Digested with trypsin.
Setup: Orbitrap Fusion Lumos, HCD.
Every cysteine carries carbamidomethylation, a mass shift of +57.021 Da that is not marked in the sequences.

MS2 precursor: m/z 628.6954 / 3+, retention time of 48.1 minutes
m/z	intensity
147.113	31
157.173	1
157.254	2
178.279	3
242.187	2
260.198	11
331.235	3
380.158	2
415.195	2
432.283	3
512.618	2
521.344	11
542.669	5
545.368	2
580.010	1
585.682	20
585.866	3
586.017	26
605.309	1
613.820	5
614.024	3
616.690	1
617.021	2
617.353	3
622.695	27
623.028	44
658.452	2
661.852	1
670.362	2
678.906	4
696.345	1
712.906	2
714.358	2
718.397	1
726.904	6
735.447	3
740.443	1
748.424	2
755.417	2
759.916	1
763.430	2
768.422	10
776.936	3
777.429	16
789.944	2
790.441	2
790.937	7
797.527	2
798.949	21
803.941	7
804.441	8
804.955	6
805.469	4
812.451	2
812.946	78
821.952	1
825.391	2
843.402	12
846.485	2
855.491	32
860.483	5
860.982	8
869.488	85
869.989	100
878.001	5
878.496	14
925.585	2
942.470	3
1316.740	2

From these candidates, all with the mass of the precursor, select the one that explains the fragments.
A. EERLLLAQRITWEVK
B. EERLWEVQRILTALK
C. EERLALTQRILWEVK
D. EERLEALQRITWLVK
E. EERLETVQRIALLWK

Answer: B

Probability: 99%
Interpreted peaks: 147.113 y1 | 260.198 y2 | 331.235 y3 | 432.283 y4 | 545.368 y5 | 658.452 y6 | 521.344 y9++ | 585.866 y10++ | 678.906 y11++ | 735.447 y12++ | 542.669 y13+++ | 585.682 y14+++ | 415.195 b3 | 714.358 b5 | 843.402 b6 | 942.470 b7 | 613.820 b9++ | 670.362 b10++ | 726.904 b11++ | 777.429 b12++ | 812.946 b13++ | 869.488 b14++ | 242.187 y2-H2O | 797.527 y7-NH3 | 925.585 y8-NH3 | 696.345 b5-H2O | 825.391 b6-H2O | 605.309 b9-NH3++ | 661.852 b10-NH3++ | 718.397 b11-NH3++ | 768.422 b12-H2O++ | 803.941 b13-H2O++ | 804.441 b13-NH3++ | 860.483 b14-H2O++ | 860.982 b14-NH3++ | 622.695 precursor-H2O+++ | 623.028 precursor-NH3+++ | 586.017 y14+++ isotope | 869.989 b14++ isotope